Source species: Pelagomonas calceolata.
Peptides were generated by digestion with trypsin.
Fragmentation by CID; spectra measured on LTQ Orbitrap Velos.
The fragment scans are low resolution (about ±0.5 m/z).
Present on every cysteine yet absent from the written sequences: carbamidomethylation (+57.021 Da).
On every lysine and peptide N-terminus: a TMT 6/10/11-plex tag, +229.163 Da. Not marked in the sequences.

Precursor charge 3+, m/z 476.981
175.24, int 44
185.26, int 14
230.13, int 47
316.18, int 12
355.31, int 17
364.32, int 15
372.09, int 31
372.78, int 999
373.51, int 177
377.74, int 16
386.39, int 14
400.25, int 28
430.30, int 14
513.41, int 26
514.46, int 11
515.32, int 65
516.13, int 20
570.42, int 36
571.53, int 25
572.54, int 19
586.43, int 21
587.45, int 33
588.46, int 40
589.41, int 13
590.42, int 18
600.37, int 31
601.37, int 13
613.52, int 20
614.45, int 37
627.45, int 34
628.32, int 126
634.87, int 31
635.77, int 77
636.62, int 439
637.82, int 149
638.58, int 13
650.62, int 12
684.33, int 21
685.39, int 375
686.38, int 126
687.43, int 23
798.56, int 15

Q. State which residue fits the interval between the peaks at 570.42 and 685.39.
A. The distance between the peaks is 114.97, which fits the residue mass of aspartate (D), 115.03.

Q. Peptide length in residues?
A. 9 residues.

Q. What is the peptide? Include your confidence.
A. GLIGDIVKR
Probability: 0.99

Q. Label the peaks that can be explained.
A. y1 175.24, y4++ 372.78, b2 400.25, b3 513.41, b4 570.42, b5 685.39, b6 798.56, b8++ 628.32, y3-H2O 613.52, y3-NH3 614.45, b5 iso1 686.38

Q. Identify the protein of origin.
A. nucleoside-diphosphate kinase (PCAL00307_LOCUS1091, A0A7S3ZK71), residues 96 to 104.

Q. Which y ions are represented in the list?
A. y1 and y4.